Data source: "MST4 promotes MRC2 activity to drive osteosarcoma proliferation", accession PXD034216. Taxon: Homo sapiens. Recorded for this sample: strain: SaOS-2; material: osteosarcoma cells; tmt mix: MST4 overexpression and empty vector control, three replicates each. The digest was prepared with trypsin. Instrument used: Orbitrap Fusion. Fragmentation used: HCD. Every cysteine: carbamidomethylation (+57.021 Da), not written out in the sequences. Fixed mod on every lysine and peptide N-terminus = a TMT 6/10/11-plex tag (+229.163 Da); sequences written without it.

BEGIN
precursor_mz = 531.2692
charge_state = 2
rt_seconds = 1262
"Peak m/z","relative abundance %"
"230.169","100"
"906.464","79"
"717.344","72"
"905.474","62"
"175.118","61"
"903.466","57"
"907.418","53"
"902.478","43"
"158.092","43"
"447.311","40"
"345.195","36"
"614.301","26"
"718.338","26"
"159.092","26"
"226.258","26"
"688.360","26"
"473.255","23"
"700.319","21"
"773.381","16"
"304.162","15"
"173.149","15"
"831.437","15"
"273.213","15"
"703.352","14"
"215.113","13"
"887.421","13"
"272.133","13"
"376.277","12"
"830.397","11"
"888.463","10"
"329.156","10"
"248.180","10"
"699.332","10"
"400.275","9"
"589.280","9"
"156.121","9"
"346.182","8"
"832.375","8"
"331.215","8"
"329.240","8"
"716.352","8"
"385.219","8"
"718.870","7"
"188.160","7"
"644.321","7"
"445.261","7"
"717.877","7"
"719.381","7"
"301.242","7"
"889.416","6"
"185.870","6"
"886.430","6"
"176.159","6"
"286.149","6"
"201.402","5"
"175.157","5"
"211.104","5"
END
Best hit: DQGWGGGR [0.99]
Mods: only the fixed ones
Molecular formula: C42[13C]4H69N14[15N]O14
Calculated monoisotopic mass: 1060.5253 Da
Precursor mass error: -1.4 ppm
Share of listed intensity explained: 44%
Bonds covered: 6 of 7
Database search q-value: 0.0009
From protein: Trinucleotide repeat-containing gene 6B protein (TNRC6B, Q9UPQ9)
Residues: 729-736
Protein's organism: Homo sapiens
Residues the ladder does not order: G3-W4
Peak labels: y1-NH3 (158.092), Imm-W (159.092), y1 (175.118), y2-NH3 (215.113), tag ion (230.169), y3-NH3 (272.133), y4-NH3 (329.156), b1 (345.195), y4 (346.182), a2 (445.261), b2 (473.255), y6 (589.280), a4 (688.360), b4-NH3 (699.332), y7-NH3 (700.319), b4 (716.352), y7 (717.344), b5 (773.381), b6 (830.397), b7 (887.421)